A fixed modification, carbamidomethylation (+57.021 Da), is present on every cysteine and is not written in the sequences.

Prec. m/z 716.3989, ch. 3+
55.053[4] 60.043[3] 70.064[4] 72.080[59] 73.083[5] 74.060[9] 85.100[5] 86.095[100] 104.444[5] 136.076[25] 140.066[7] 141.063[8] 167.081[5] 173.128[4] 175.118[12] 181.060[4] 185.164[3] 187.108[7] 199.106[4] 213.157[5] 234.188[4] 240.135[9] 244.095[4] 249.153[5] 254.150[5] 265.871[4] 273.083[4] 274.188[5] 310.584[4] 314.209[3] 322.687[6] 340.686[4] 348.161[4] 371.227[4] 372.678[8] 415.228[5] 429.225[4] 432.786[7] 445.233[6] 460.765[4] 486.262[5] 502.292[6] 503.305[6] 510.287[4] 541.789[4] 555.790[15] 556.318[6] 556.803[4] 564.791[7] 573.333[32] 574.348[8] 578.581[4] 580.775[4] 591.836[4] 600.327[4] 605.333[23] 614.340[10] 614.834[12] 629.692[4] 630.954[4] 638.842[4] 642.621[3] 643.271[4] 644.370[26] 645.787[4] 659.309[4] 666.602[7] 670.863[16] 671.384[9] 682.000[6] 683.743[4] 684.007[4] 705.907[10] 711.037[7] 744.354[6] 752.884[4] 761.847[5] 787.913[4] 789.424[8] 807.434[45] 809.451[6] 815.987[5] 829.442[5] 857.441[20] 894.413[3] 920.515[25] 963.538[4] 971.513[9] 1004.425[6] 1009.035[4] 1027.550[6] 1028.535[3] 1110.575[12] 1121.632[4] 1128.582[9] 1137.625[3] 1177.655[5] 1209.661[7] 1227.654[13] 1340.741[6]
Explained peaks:
175.118	y1
274.188	y2
502.292	y4
573.333	y5
644.370	y6
322.687	y6(2+)
807.434	y7
920.515	y8
460.765	y8(2+)
1177.655	y11
744.354	b7
857.441	b8
1027.550	b10
1128.582	b11
1227.654	b12
1340.741	b13
556.318	y5-17
789.424	y7-18
1009.035	y19-17(2+)
1110.575	b11-18
1209.661	b12-18
829.442	a8
185.164	int(VI-28)
213.157	int(VI)
371.227	int(LGTV)
70.064	imm P
72.080	imm V
74.060	imm T
86.095	imm L/I
136.076	imm Y
73.083	imm V iso1
Hits:
1) LPGDTLM[Oxidation]ILGTVIYAADLVR - high
Chemical formula: C97H163N23O29S
Monoisotopic mass: 2146.1708 Da
Matched intensity: 55%
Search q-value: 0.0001
Taxon: Haloferax mediterranei
Measured neutral mass: 2146.175 Da

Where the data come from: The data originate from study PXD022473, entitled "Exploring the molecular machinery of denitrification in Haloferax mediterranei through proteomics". The sample is from Haloferax mediterranei ATCC 33500. Digested with trypsin. The fragmentation method was CID.